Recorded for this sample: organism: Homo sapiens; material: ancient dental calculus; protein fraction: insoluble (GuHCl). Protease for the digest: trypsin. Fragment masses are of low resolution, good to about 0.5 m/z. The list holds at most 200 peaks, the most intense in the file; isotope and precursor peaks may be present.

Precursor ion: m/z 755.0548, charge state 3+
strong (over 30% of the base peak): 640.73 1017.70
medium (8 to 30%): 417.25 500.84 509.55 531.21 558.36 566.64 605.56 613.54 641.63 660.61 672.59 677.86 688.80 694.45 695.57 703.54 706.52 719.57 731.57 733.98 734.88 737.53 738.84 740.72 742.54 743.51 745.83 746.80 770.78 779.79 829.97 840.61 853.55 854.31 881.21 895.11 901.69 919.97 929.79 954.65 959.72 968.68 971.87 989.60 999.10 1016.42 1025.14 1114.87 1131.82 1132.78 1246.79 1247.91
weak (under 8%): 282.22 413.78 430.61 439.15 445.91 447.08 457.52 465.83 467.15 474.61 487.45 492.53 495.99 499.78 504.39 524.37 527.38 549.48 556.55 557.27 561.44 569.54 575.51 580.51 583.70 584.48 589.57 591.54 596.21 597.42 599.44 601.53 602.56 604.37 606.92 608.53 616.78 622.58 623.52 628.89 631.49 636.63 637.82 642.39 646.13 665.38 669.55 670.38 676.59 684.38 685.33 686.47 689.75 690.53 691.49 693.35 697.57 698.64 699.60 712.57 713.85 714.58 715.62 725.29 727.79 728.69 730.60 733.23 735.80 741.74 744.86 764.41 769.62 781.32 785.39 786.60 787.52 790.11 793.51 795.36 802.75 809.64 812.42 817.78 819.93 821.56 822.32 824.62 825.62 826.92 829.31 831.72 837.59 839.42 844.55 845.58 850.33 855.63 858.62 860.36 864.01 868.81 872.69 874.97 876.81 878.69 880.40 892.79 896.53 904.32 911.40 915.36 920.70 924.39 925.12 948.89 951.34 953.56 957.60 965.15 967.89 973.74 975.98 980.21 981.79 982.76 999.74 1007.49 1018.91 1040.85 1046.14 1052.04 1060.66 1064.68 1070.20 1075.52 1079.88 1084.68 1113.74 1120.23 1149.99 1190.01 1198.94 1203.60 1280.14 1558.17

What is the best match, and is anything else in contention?
TLLETTAQMAADPTLTTSAQAK
P(correct): 99%

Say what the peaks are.
y4+ 417.25; y5+ 504.39; y6+ 605.56; y7+ 706.52; y9+ 920.70; y10+ 1017.70; y10++ 509.55; y11+ 1132.78; y14++ 703.54; y17++ 853.55; y19++ 968.68; y20++ 1025.14; b5+ 558.36; b7+ 730.60; b8+ 858.62; b9+ 989.60; b10+ 1060.66; b11+ 1131.82; b11++ 566.64; b12+ 1246.79; b13++ 672.59; b15++ 779.79; b16++ 829.97; b8-H2O+ 840.61; b15-H2O++ 770.78; b19++ or y19-H2O++ 959.72; b12+ iso1 1247.91

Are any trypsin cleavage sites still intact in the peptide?
No missed sites.

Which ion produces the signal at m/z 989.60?
Peak at m/z 989.60, assigned b9+: the first 9 residues (TLLETTAQM), charge 1+.

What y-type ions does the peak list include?
y4, y5, y6, y7, y9, y10, y11, y14, y17, y19 and y20.